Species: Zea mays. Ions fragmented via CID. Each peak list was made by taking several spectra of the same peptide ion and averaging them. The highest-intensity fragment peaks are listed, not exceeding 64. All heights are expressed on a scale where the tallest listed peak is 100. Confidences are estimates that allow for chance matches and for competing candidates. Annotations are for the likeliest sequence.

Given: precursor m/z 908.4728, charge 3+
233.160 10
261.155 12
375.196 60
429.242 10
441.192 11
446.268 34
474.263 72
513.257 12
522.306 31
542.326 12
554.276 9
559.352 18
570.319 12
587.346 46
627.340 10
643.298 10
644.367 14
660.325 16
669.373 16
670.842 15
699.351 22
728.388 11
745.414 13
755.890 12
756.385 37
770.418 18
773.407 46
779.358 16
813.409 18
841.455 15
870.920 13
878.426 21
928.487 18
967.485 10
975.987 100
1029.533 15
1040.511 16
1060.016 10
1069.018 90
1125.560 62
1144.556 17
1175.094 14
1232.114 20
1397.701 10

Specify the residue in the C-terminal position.
Arginine (R).

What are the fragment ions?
{"y4": 522.306, "y5": 669.373, "y6": 770.418, "y7": 841.455, "y8": 928.487, "y9": 1029.533, "y10": 1144.556, "y12^2": 670.842, "y13": 1397.701, "y13^2": 699.351, "y14^2": 755.890, "y15^2": 813.409, "y16^2": 870.920, "y18^2": 975.987, "y19^2": 1040.511, "y20^2": 1069.018, "y21^2": 1125.560, "y22^2": 1175.094, "y23^2": 1232.114, "b2": 261.155, "b3": 375.196, "b4": 474.263, "b5": 587.346, "b6": 644.367, "b7": 773.407, "y20-18^2": 1060.016, "b5-17": 570.319, "b6-17": 627.340, "b7-17": 756.385, "a2": 233.160, "a4": 446.268, "a5": 559.352, "a7": 745.414, "int(PIDN[+0.9840])": 441.192, "int(PIDN[+0.9840]L)": 554.276}

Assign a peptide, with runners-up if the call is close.
IFNVLGEPIDN[+0.9840]LGPVDTSATFPIHR
Est. probability: 99%
Close rivals: -